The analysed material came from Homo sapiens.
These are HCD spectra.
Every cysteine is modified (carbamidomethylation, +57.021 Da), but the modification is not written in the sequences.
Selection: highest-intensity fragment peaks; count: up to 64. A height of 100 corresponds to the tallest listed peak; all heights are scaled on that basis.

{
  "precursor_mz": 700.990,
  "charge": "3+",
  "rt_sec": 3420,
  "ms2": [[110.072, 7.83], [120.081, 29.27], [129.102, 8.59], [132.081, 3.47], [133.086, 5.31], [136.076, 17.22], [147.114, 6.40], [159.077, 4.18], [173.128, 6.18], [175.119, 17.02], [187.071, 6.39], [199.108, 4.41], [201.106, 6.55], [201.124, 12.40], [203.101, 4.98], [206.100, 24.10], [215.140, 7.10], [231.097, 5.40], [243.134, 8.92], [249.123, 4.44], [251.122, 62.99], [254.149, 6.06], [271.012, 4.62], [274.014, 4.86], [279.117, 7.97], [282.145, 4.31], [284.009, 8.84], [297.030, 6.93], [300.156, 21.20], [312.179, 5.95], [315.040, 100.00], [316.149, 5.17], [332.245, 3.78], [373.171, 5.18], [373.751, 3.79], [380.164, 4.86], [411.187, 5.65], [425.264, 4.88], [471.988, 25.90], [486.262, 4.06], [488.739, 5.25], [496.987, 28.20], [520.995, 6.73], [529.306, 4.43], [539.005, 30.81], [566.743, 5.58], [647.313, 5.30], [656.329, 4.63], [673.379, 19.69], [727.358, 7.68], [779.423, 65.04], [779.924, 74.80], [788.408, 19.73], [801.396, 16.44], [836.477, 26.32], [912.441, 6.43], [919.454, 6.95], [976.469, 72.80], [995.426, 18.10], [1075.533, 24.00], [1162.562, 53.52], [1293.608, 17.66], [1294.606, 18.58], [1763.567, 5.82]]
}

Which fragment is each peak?
- 175.119: y(1)
- 312.179: y(2)
- 425.264: y(3)
- 673.379: y(5)
- 788.408: y(6)
- 919.454: y(7)
- 976.469: y(8)
- 488.739: y(8) 2+
- 1075.533: y(9)
- 1162.562: y(10)
- 1293.608: y(11)
- 647.313: y(11) 2+
- 279.117: b(2)
- 380.164: b(3)
- 251.122: a(2)
- 282.145: int(GEL-H2O)
- 300.156: int(GEL)
- 110.072: imm(H)
- 120.081: imm(F)
- 1294.606: y(11) 13C

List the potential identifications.
MFTEGELMSVGMDTFIHR
P(correct): 0.99

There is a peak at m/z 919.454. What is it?
It is y(7) at m/z 919.454: the last 7 residues (MDTFIHR), charge 1+.

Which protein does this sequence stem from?
Serine/threonine-protein kinase STK11 (STK11, Q15831), residues 11 to 28.

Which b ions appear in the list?
b2 and b3.

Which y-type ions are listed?
y1, y2, y3, y5, y6, y7, y8, y9, y10 and y11.